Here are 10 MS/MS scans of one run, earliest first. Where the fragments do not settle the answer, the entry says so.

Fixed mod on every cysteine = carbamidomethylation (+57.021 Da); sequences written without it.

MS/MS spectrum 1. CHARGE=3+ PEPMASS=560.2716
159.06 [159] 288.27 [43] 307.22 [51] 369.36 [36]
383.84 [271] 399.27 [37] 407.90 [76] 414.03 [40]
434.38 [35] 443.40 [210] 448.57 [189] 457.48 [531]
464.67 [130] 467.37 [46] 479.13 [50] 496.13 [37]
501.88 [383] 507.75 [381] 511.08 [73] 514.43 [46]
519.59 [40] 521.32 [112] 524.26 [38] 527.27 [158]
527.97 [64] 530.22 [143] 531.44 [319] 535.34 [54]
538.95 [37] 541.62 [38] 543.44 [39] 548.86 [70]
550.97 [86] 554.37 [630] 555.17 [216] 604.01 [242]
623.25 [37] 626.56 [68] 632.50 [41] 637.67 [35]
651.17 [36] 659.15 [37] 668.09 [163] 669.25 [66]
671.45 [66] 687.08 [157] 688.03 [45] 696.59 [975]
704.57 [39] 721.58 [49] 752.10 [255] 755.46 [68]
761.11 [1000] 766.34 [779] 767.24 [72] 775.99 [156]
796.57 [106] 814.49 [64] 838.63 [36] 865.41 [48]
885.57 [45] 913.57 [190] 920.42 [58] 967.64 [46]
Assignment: unknown

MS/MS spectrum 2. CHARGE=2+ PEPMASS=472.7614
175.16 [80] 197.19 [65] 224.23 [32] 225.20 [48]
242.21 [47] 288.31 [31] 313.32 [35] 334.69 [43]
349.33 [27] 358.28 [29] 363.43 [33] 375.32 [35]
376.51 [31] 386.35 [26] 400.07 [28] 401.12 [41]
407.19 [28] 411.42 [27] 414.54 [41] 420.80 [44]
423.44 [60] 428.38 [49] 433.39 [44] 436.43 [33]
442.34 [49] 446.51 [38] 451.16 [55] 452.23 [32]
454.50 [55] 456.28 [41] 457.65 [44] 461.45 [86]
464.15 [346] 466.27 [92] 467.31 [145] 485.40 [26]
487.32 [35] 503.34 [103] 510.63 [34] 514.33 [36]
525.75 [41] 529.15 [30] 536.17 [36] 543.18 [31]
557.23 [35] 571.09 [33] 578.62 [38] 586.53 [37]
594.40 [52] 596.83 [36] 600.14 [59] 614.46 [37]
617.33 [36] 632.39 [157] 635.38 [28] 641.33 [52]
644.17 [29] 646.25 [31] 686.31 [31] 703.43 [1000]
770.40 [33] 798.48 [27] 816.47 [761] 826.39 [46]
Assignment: LKAEQEAR - likely, 80%
Ions assigned:
175.16 [80] [y1] 197.19 [65] [none] 224.23 [32] [b2-H2O] 225.20 [48] [b2-NH3]
242.21 [47] [b2] 288.31 [31] [none] 313.32 [35] [b3] 334.69 [43] [none]
349.33 [27] [none] 358.28 [29] [y3-NH3] 363.43 [33] [none] 375.32 [35] [y3]
376.51 [31] [none] 386.35 [26] [none] 400.07 [28] [none] 401.12 [41] [none]
407.19 [28] [none] 411.42 [27] [none] 414.54 [41] [none] 420.80 [44] [none]
423.44 [60] [none] 428.38 [49] [none] 433.39 [44] [none] 436.43 [33] [none]
442.34 [49] [b4] 446.51 [38] [none] 451.16 [55] [none] 452.23 [32] [none]
454.50 [55] [none] 456.28 [41] [none] 457.65 [44] [none] 461.45 [86] [none]
464.15 [346] [precursor-H2O 2+] 466.27 [92] [none] 467.31 [145] [none] 485.40 [26] [y4-H2O]
487.32 [35] [none] 503.34 [103] [y4] 510.63 [34] [none] 514.33 [36] [none]
525.75 [41] [none] 529.15 [30] [none] 536.17 [36] [none] 543.18 [31] [none]
557.23 [35] [none] 571.09 [33] [none] 578.62 [38] [none] 586.53 [37] [none]
594.40 [52] [none] 596.83 [36] [none] 600.14 [59] [none] 614.46 [37] [none]
617.33 [36] [none] 632.39 [157] [y5] 635.38 [28] [none] 641.33 [52] [none]
644.17 [29] [none] 646.25 [31] [none] 686.31 [31] [none] 703.43 [1000] [y6]
770.40 [33] [b7] 798.48 [27] [none] 816.47 [761] [none] 826.39 [46] [none]

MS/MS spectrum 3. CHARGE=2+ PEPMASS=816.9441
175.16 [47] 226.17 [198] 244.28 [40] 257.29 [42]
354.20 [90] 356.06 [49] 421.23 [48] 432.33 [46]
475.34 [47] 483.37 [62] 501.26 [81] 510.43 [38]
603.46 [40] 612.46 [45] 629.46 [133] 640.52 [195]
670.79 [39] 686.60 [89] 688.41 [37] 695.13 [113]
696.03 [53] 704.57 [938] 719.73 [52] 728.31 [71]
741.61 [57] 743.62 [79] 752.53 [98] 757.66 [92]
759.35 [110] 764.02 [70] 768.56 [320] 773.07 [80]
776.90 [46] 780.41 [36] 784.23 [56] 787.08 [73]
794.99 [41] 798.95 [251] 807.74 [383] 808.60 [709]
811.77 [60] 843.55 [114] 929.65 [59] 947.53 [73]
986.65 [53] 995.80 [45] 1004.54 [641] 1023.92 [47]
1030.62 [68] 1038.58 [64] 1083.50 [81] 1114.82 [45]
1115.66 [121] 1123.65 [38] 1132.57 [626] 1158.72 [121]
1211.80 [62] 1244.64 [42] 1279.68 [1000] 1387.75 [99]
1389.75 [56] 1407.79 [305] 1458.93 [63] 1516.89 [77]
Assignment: ENGISPLPPVNSPRR - possible, 60%
Ions assigned:
175.16 [47] [y1] 226.17 [198] [b2-H2O] 244.28 [40] [b2] 257.29 [42] [none]
354.20 [90] [none] 356.06 [49] [none] 421.23 [48] [none] 432.33 [46] [none]
475.34 [47] [none] 483.37 [62] [b5-H2O] 501.26 [81] [b5] 510.43 [38] [none]
603.46 [40] [none] 612.46 [45] [y5-NH3] 629.46 [133] [y5] 640.52 [195] [none]
670.79 [39] [none] 686.60 [89] [y13-H2O 2+] 688.41 [37] [none] 695.13 [113] [none]
696.03 [53] [none] 704.57 [938] [none] 719.73 [52] [none] 728.31 [71] [y6]
741.61 [57] [none] 743.62 [79] [none] 752.53 [98] [y14 2+] 757.66 [92] [none]
759.35 [110] [none] 764.02 [70] [none] 768.56 [320] [none] 773.07 [80] [none]
776.90 [46] [none] 780.41 [36] [a8] 784.23 [56] [none] 787.08 [73] [none]
794.99 [41] [none] 798.95 [251] [none] 807.74 [383] [precursor-H2O 2+] 808.60 [709] [none]
811.77 [60] [none] 843.55 [114] [none] 929.65 [59] [none] 947.53 [73] [none]
986.65 [53] [b10-H2O] 995.80 [45] [none] 1004.54 [641] [b10] 1023.92 [47] [none]
1030.62 [68] [none] 1038.58 [64] [none] 1083.50 [81] [none] 1114.82 [45] [y10-H2O]
1115.66 [121] [y10-NH3] 1123.65 [38] [none] 1132.57 [626] [y10] 1158.72 [121] [none]
1211.80 [62] [none] 1244.64 [42] [none] 1279.68 [1000] [none] 1387.75 [99] [none]
1389.75 [56] [y13] 1407.79 [305] [none] 1458.93 [63] [b14] 1516.89 [77] [none]

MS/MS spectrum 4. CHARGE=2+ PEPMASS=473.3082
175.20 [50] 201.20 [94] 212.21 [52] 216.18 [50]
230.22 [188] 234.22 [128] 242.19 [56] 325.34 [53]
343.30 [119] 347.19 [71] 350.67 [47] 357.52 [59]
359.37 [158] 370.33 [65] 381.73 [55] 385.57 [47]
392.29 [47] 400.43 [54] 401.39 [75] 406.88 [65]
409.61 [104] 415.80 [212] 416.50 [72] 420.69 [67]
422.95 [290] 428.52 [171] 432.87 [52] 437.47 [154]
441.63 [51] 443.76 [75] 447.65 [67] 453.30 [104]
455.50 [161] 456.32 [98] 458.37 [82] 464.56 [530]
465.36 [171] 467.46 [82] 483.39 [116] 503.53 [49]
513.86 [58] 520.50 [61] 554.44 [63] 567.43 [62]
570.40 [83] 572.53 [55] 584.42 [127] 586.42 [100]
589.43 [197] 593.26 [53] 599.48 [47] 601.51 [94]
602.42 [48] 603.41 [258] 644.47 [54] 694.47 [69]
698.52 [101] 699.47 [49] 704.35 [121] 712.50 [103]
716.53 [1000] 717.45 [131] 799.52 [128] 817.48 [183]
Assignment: TKIQKLSK - probable, 85%
Ions assigned:
175.20 [50] [none] 201.20 [94] [none] 212.21 [52] [b2-H2O] 216.18 [50] [y2-H2O]
230.22 [188] [b2] 234.22 [128] [y2] 242.19 [56] [none] 325.34 [53] [b3-H2O]
343.30 [119] [b3] 347.19 [71] [y3] 350.67 [47] [none] 357.52 [59] [none]
359.37 [158] [none] 370.33 [65] [none] 381.73 [55] [none] 385.57 [47] [none]
392.29 [47] [none] 400.43 [54] [none] 401.39 [75] [none] 406.88 [65] [none]
409.61 [104] [none] 415.80 [212] [none] 416.50 [72] [none] 420.69 [67] [none]
422.95 [290] [y7 2+] 428.52 [171] [none] 432.87 [52] [none] 437.47 [154] [none]
441.63 [51] [none] 443.76 [75] [none] 447.65 [67] [none] 453.30 [104] [b4-H2O]
455.50 [161] [none] 456.32 [98] [none] 458.37 [82] [y4-NH3] 464.56 [530] [precursor-H2O 2+]
465.36 [171] [none] 467.46 [82] [none] 483.39 [116] [none] 503.53 [49] [none]
513.86 [58] [none] 520.50 [61] [none] 554.44 [63] [none] 567.43 [62] [none]
570.40 [83] [none] 572.53 [55] [none] 584.42 [127] [none] 586.42 [100] [y5-NH3]
589.43 [197] [none] 593.26 [53] [none] 599.48 [47] [b5] 601.51 [94] [none]
602.42 [48] [none] 603.41 [258] [y5] 644.47 [54] [none] 694.47 [69] [b6-H2O]
698.52 [101] [y6-H2O] 699.47 [49] [none] 704.35 [121] [none] 712.50 [103] [b6]
716.53 [1000] [y6] 717.45 [131] [y6 isotope] 799.52 [128] [b7] 817.48 [183] [none]

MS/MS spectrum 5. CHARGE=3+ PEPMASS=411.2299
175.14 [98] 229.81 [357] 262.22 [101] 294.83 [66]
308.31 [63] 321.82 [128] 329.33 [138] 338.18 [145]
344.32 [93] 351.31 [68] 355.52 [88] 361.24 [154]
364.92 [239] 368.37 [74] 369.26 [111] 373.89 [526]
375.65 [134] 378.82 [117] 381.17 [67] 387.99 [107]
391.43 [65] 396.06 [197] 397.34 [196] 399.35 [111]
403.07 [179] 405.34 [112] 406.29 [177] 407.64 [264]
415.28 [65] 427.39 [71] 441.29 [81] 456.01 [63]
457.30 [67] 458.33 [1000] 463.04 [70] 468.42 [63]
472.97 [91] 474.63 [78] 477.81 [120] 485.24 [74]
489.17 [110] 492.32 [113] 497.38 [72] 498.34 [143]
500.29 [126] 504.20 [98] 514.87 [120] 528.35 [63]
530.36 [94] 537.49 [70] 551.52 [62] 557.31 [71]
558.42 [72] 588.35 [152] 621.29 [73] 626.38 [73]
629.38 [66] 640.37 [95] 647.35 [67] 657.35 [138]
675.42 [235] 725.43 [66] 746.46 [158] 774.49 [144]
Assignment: RKSTDSVPVSR - confident, 98%
Ions assigned:
175.14 [98] [y1] 229.81 [357] [y4 2+] 262.22 [101] [y2] 294.83 [66] [b5 2+]
308.31 [63] [none] 321.82 [128] [none] 329.33 [138] [b6-H2O 2+] 338.18 [145] [b6 2+]
344.32 [93] [a3] 351.31 [68] [none] 355.52 [88] [none] 361.24 [154] [y3]
364.92 [239] [none] 368.37 [74] [none] 369.26 [111] [none] 373.89 [526] [none]
375.65 [134] [none] 378.82 [117] [b7-H2O 2+] 381.17 [67] [none] 387.99 [107] [b7 2+]
391.43 [65] [none] 396.06 [197] [none] 397.34 [196] [none] 399.35 [111] [none]
403.07 [179] [none] 405.34 [112] [precursor-H2O 3+] 406.29 [177] [none] 407.64 [264] [none]
415.28 [65] [none] 427.39 [71] [none] 441.29 [81] [y4-NH3] 456.01 [63] [none]
457.30 [67] [none] 458.33 [1000] [y4] 463.04 [70] [none] 468.42 [63] [none]
472.97 [91] [none] 474.63 [78] [none] 477.81 [120] [none] 485.24 [74] [none]
489.17 [110] [none] 492.32 [113] [none] 497.38 [72] [none] 498.34 [143] [none]
500.29 [126] [none] 504.20 [98] [none] 514.87 [120] [none] 528.35 [63] [none]
530.36 [94] [none] 537.49 [70] [none] 551.52 [62] [none] 557.31 [71] [y5]
558.42 [72] [none] 588.35 [152] [b5] 621.29 [73] [none] 626.38 [73] [y6-H2O]
629.38 [66] [none] 640.37 [95] [none] 647.35 [67] [none] 657.35 [138] [b6-H2O]
675.42 [235] [b6] 725.43 [66] [none] 746.46 [158] [none] 774.49 [144] [b7]

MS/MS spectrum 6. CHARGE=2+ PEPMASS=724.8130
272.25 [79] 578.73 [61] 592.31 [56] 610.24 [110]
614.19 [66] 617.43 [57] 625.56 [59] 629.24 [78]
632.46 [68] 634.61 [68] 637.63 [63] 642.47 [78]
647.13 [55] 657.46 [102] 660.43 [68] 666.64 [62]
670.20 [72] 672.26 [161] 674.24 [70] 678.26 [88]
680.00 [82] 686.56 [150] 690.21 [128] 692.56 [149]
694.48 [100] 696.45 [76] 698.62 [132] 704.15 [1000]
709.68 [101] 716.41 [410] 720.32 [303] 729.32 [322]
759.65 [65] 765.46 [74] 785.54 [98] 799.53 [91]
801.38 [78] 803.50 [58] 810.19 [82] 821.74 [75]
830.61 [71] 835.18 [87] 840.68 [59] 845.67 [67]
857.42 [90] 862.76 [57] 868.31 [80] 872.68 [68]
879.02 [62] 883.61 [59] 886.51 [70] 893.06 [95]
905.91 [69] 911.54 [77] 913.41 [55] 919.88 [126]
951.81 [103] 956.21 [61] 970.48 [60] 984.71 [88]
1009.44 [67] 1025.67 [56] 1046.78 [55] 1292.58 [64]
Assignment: RTGAPMDQPCCR - likely, 75%
Ions assigned:
272.25 [79] [none] 578.73 [61] [none] 592.31 [56] [y4] 610.24 [110] [none]
614.19 [66] [b6] 617.43 [57] [none] 625.56 [59] [none] 629.24 [78] [none]
632.46 [68] [none] 634.61 [68] [none] 637.63 [63] [none] 642.47 [78] [none]
647.13 [55] [none] 657.46 [102] [none] 660.43 [68] [none] 666.64 [62] [none]
670.20 [72] [none] 672.26 [161] [none] 674.24 [70] [none] 678.26 [88] [none]
680.00 [82] [none] 686.56 [150] [none] 690.21 [128] [none] 692.56 [149] [none]
694.48 [100] [none] 696.45 [76] [none] 698.62 [132] [none] 704.15 [1000] [none]
709.68 [101] [none] 716.41 [410] [none] 720.32 [303] [y5] 729.32 [322] [b7]
759.65 [65] [none] 765.46 [74] [none] 785.54 [98] [none] 799.53 [91] [none]
801.38 [78] [none] 803.50 [58] [none] 810.19 [82] [none] 821.74 [75] [none]
830.61 [71] [none] 835.18 [87] [y6] 840.68 [59] [none] 845.67 [67] [none]
857.42 [90] [b8] 862.76 [57] [none] 868.31 [80] [none] 872.68 [68] [none]
879.02 [62] [none] 883.61 [59] [none] 886.51 [70] [none] 893.06 [95] [none]
905.91 [69] [none] 911.54 [77] [none] 913.41 [55] [none] 919.88 [126] [none]
951.81 [103] [none] 956.21 [61] [none] 970.48 [60] [none] 984.71 [88] [none]
1009.44 [67] [none] 1025.67 [56] [none] 1046.78 [55] [none] 1292.58 [64] [y11]

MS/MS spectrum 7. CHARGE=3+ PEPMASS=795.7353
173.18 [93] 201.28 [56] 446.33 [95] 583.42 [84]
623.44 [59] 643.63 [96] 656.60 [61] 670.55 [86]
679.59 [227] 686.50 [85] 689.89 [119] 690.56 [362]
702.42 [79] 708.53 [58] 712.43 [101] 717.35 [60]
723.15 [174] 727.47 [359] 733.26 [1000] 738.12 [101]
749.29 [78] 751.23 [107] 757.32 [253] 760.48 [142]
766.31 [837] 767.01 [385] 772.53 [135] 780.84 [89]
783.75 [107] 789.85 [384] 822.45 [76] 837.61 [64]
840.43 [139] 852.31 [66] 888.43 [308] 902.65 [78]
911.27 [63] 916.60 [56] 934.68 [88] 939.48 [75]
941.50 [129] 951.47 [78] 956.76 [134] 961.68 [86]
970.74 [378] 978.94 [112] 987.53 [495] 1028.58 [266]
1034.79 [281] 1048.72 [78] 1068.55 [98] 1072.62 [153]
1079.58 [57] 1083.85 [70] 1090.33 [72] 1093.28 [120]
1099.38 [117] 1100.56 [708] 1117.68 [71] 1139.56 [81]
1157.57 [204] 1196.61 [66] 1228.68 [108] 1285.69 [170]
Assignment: unidentified

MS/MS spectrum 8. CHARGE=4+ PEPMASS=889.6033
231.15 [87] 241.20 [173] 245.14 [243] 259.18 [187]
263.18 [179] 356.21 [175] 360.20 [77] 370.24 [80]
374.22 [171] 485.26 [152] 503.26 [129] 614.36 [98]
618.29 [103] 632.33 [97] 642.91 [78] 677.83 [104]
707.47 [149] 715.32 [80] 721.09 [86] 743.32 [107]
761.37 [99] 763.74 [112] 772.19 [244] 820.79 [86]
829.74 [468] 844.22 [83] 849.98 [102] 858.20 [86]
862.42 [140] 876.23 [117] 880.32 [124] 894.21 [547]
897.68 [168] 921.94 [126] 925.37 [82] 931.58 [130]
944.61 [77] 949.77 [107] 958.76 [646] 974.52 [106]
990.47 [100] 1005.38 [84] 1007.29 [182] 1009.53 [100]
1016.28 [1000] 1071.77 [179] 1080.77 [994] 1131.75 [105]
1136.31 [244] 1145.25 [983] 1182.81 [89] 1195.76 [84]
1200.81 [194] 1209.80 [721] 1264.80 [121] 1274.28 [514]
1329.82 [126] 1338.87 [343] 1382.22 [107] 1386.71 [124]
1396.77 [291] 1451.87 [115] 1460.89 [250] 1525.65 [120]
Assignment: no peptide assigned

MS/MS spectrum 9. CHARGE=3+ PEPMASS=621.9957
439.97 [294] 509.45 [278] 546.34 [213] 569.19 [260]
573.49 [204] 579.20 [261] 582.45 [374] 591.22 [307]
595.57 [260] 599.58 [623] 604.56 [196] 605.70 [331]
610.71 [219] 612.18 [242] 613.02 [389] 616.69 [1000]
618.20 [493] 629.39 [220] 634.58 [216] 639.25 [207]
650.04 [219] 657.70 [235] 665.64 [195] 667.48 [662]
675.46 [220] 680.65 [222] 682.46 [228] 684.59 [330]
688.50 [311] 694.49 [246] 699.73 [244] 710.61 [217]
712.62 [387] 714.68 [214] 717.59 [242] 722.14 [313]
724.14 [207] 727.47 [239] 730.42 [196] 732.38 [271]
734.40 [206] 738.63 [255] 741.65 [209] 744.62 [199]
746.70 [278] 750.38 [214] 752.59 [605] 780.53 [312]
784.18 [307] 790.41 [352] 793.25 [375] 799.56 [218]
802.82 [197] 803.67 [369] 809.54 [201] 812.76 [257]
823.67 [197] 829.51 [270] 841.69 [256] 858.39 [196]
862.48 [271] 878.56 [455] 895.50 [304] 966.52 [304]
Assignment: EVRKQEQANNPFYIK - unlikely, 30%
Ions assigned:
439.97 [294] [none] 509.45 [278] [none] 546.34 [213] [none] 569.19 [260] [none]
573.49 [204] [none] 579.20 [261] [none] 582.45 [374] [none] 591.22 [307] [none]
595.57 [260] [none] 599.58 [623] [b10 2+] 604.56 [196] [none] 605.70 [331] [none]
610.71 [219] [none] 612.18 [242] [none] 613.02 [389] [none] 616.69 [1000] [none]
618.20 [493] [none] 629.39 [220] [none] 634.58 [216] [none] 639.25 [207] [none]
650.04 [219] [none] 657.70 [235] [none] 665.64 [195] [none] 667.48 [662] [y5]
675.46 [220] [none] 680.65 [222] [none] 682.46 [228] [none] 684.59 [330] [none]
688.50 [311] [none] 694.49 [246] [none] 699.73 [244] [none] 710.61 [217] [none]
712.62 [387] [none] 714.68 [214] [none] 717.59 [242] [none] 722.14 [313] [none]
724.14 [207] [none] 727.47 [239] [none] 730.42 [196] [none] 732.38 [271] [none]
734.40 [206] [none] 738.63 [255] [none] 741.65 [209] [none] 744.62 [199] [none]
746.70 [278] [none] 750.38 [214] [none] 752.59 [605] [none] 780.53 [312] [none]
784.18 [307] [none] 790.41 [352] [none] 793.25 [375] [none] 799.56 [218] [none]
802.82 [197] [b13 2+] 803.67 [369] [none] 809.54 [201] [none] 812.76 [257] [none]
823.67 [197] [none] 829.51 [270] [none] 841.69 [256] [none] 858.39 [196] [none]
862.48 [271] [none] 878.56 [455] [none] 895.50 [304] [y7] 966.52 [304] [y8]

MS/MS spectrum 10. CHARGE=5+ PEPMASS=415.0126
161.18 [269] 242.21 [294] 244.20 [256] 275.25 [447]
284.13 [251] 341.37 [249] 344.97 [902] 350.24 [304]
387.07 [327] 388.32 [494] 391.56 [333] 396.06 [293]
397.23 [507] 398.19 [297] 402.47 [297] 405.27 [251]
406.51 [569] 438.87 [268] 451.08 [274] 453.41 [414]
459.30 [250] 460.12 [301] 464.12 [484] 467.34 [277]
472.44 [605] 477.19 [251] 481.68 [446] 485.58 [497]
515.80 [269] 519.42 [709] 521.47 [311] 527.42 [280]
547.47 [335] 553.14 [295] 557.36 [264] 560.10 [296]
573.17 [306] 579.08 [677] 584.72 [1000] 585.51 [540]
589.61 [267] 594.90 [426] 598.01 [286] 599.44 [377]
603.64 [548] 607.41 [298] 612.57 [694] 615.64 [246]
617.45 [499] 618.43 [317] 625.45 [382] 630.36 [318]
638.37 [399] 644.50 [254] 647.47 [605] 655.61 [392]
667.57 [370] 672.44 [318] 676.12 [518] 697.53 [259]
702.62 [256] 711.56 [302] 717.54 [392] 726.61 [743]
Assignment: unidentified

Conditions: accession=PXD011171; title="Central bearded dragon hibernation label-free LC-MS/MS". Organism of origin: Pogona vitticeps. The study profiles transcriptome and proteome changes across the hibernation season in a reptile, the central bearded dragon. Brain, heart and skeletal muscle were taken from three male animals per time point; proteomics compared late hibernation with 2 months post-arousal using label-free quantification. Protein digestion was performed with trypsin. Source instrument: Orbitrap Fusion Lumos. Fragment m/z values are accurate only to about 0.5.